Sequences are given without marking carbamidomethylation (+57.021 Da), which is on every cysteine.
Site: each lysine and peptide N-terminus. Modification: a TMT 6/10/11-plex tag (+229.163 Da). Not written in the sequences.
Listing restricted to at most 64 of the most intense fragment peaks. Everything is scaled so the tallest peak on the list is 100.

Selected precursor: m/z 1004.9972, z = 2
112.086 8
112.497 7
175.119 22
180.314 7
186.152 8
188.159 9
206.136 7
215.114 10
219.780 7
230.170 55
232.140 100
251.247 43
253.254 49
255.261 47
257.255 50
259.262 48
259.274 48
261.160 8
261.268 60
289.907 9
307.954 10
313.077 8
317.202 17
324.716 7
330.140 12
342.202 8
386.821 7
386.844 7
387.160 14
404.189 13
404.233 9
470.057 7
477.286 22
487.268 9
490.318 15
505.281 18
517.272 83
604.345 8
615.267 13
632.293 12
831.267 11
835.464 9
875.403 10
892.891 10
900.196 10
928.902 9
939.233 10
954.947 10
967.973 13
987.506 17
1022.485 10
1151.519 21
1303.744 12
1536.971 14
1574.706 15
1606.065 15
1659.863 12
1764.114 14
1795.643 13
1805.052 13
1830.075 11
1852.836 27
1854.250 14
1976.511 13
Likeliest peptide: SSTVSTDDELLDIGDGR [near certain, 99%]
Mods: only the fixed ones
Theoretical neutral mass: 2007.9799 Da
Precursor mass error: -0.1 ppm
Cleavages seen: 11 of 16
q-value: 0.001
Source protein: Chloride channel protein (MGAL_10B026261, A0A8B6CH10)
Location: 36-52
Organism: Mytilus galloprovincialis
Observed mass: 2007.980 Da
Identified fragments:
112.086 8 imm R-NH3
112.497 7 ?
175.119 22 y1
180.314 7 ?
186.152 8 ?
188.159 9 ?
206.136 7 ?
215.114 10 y2-NH3
219.780 7 ?
230.170 55 tag ion
232.140 100 y2
251.247 43 ?
253.254 49 ?
255.261 47 ?
257.255 50 ?
259.262 48 ?
259.274 48 ?
261.160 8 ?
261.268 60 ?
289.907 9 ?
307.954 10 ?
313.077 8 ?
317.202 17 b1
324.716 7 ?
330.140 12 y3-NH3
342.202 8 internal LLD
386.821 7 ?
386.844 7 ?
387.160 14 y4-NH3
404.189 13 y4
404.233 9 b2
470.057 7 ?
477.286 22 a3
487.268 9 b3-H2O
490.318 15 ?
505.281 18 b3
517.272 83 y5
604.345 8 b4
615.267 13 y6-NH3
632.293 12 y6
831.267 11 ?
835.464 9 ?
875.403 10 ?
892.891 10 ?
900.196 10 ?
928.902 9 ?
939.233 10 ?
954.947 10 ?
967.973 13 ?
987.506 17 y9
1022.485 10 b8
1151.519 21 b9
1303.744 12 ?
1536.971 14 ?
1574.706 15 ?
1606.065 15 ?
1659.863 12 ?
1764.114 14 ?
1795.643 13 ?
1805.052 13 ?
1830.075 11 ?
1852.836 27 ?
1854.250 14 ?
1976.511 13 ?

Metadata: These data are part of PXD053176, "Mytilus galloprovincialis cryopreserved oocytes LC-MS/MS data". The sample is from Mytilus galloprovincialis. Proteolytic enzyme: trypsin. Acquired on LTQ Orbitrap Elite.